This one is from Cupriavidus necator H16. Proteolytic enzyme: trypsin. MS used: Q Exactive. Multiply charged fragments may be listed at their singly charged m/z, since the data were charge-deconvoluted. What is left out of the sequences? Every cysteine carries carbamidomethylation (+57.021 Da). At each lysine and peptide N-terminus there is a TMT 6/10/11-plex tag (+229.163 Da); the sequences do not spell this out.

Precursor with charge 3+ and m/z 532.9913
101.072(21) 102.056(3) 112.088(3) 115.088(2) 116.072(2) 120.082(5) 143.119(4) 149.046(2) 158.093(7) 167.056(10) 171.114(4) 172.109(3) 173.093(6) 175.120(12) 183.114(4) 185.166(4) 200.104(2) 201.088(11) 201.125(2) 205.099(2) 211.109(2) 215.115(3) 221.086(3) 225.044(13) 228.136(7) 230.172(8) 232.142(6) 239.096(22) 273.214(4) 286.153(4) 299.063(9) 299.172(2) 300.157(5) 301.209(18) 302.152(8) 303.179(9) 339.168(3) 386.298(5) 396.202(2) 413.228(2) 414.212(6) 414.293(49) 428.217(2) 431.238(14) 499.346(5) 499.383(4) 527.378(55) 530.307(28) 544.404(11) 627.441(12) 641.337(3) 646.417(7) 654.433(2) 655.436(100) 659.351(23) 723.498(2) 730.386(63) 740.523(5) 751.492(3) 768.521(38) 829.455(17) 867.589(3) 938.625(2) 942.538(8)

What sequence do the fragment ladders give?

Charge 3+ and m/z 532.9913 put the neutral mass of the precursor at 1595.952 Da.

Reading the y ions from the C-terminus, with water plus a proton (19.018) as the start:
y1 175.120: +156.102 = R
y2 232.142: +57.022 = G
y3 303.179: +71.037 = A
y4 431.238: +128.059 = Q
y5 530.307: +99.069 = V
y6 659.351: +129.044 = E
y7 730.386: +71.035 = A
y8 829.455: +99.069 = V
y9 942.538: +113.083 = L/I
The last y ion falls 654.42 short of MH+, which corresponds to an unread stretch

Stepping through the b ions from the N-terminus, beginning from a proton (1.007):
b1 301.209: +300.202 = A with the terminal +229.16
b2 414.293: +113.084 = L/I
b3 527.378: +113.085 = L/I
b4 655.436: +128.058 = Q
b5 768.521: +113.085 = L/I
b6 867.589: +99.068 = V
b7 938.625: +71.036 = A

Answer: the peptide is ALLQLVAEVQAGR, with calculated mass 1595.956 Da. Caveat: nothing in these steps tells L from I.

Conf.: high, 99%
What each peak is: 175.120 = y1 +R; 232.142 = y2 +G; 303.179 = y3 +A; 431.238 = y4 +Q; 530.307 = y5 +V; 659.351 = y6 +E; 730.386 = y7 +A; 829.455 = y8 +V; 942.538 = y9 +L; 301.209 = b1 +A; 414.293 = b2 +L; 527.378 = b3 +L; 655.436 = b4 +Q; 768.521 = b5 +L; 867.589 = b6 +V; 938.625 = b7 +A; 158.093 = y1-NH3; 215.115 = y2-NH3; 286.153 = y3-NH3; 413.228 = y4-H2O; 414.212 = y4-NH3; 641.337 = y6-H2O; 751.492 = b5-NH3; 273.214 = a1; 386.298 = a2; 499.383 = a3; 627.441 = a4; 740.523 = a5; 143.119 = int. VA-CO; 171.114 = int. VA; 172.109 = int. QA-CO; 173.093 = int. AE-CO; 200.104 = int. QA; 201.088 = int. AE; 228.136 = int. VQ; 299.172 = int. VQA; 300.157 = int. VAE; 428.217 = int. AEVQ; 101.072 = immonium Q; 102.056 = immonium E; 112.088 = immonium R-NH3; 230.172 = tag ion